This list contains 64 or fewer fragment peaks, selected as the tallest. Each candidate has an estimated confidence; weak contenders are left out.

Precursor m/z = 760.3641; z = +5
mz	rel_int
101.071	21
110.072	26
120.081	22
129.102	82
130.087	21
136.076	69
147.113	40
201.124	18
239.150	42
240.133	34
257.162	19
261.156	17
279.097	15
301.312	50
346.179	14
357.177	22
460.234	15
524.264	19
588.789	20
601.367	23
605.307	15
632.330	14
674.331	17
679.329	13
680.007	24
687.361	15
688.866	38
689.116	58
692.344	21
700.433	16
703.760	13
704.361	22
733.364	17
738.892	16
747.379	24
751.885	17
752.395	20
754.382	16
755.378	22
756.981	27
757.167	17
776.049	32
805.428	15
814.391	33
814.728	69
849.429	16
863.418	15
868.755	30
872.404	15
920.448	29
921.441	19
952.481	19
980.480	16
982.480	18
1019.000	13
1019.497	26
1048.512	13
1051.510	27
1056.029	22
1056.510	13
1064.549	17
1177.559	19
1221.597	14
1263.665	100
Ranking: {"QAATHISLDQEYDSESSQQWRELEEHVVAVANK": "60%", "anything else": "40%"}
Ion assignments: 147.113 [y1], 261.156 [y2], 601.367 [y6], 700.433 [y7], 776.049 [y20^3], 814.391 [y21^3], 868.755 [y22^3], 679.329 [b12^2], 129.102 [y1-H2O], 130.087 [y1-NH3], 738.892 [y13-NH3^2], 605.307 [b6-NH3], 692.344 [b7-NH3], 346.179 [b7-H2O^2], 805.428 [b8-NH3], 920.448 [b9-NH3], 460.234 [b9-H2O^2], 1048.512 [b10-NH3], 524.264 [b10-H2O^2], 1177.559 [b11-NH3], 588.789 [b11-H2O^2], 101.071 [a1], 357.177 [internal LDQ], 110.072 [imm(H)], 136.076 [imm(Y)], 814.728 [y21^3 isotope]

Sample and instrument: Sample species: Mus musculus. Sample details: strain: C57BL/10J; extract: SDS lysate, MED FASP LysC and trypsin digest. The peptides come from proteins digested with trypsin. Precursors were fragmented using HCD; instrument: Q Exactive HF.